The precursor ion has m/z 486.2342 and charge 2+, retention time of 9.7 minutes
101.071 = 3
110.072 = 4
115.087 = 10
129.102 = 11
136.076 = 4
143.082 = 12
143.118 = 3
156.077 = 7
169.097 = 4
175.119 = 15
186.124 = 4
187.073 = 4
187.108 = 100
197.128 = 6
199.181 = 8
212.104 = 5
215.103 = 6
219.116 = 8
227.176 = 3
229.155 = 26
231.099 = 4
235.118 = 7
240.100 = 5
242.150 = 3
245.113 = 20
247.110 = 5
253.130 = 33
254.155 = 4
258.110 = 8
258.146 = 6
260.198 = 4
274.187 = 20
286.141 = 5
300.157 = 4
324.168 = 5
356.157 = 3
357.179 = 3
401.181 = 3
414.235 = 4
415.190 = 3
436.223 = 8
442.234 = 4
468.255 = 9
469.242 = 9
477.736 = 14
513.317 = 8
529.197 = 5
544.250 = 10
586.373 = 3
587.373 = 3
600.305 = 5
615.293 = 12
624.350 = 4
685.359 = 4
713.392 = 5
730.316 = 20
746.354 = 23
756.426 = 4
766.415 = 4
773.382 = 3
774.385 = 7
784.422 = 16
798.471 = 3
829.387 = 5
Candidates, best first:
1) AAVDAGYAPH (prob. 99%)
Modified residues: none; Chemical formula: C43H62N12O14; Theoretical neutral mass: 970.4508 Da; Explained intensity: 25%; Backbone bonds with an ion: 7 of 9
Matched peaks:
101.071 = 3 ?
110.072 = 4 Imm-H
115.087 = 10 a2
129.102 = 11 ?
136.076 = 4 Imm-Y
143.082 = 12 b2
143.118 = 3 ?
156.077 = 7 y1
169.097 = 4 ?
175.119 = 15 ?
186.124 = 4 ?
187.073 = 4 ?
187.108 = 100 ?
197.128 = 6 ?
199.181 = 8 ?
212.104 = 5 ?
215.103 = 6 ?
219.116 = 8 ?
227.176 = 3 ?
229.155 = 26 ?
231.099 = 4 ?
235.118 = 7 y2-H2O
240.100 = 5 ?
242.150 = 3 b3
245.113 = 20 ?
247.110 = 5 ?
253.130 = 33 y2
254.155 = 4 ?
258.110 = 8 ?
258.146 = 6 ?
260.198 = 4 ?
274.187 = 20 ?
286.141 = 5 int AVD
300.157 = 4 ?
324.168 = 5 y3
356.157 = 3 ?
357.179 = 3 b4
401.181 = 3 ?
414.235 = 4 ?
415.190 = 3 y8^2
436.223 = 8 ?
442.234 = 4 ?
468.255 = 9 ?
469.242 = 9 ?
477.736 = 14 ?
513.317 = 8 ?
529.197 = 5 ?
544.250 = 10 y5
586.373 = 3 ?
587.373 = 3 ?
600.305 = 5 ?
615.293 = 12 y6
624.350 = 4 ?
685.359 = 4 ?
713.392 = 5 ?
730.316 = 20 y7
746.354 = 23 ?
756.426 = 4 ?
766.415 = 4 ?
773.382 = 3 ?
774.385 = 7 ?
784.422 = 16 ?
798.471 = 3 ?
829.387 = 5 y8

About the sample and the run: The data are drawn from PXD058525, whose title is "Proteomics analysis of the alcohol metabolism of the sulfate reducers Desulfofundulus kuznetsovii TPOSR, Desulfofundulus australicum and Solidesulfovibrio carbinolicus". Conditions of this sample: organism: Desulfofundulus kuznetsovii; strain: TPOSR; material: cells; genotype: wild type; treatment: electron donor: butanol; dose: 5 mM; medium: sulfate basal medium with cobalt and vitamin B12; time: mid-exponential phase; setting: 55 °C. The protein sample was treated with trypsin for digestion. Spectra from Orbitrap Exploris 480, fragmentation method HCD.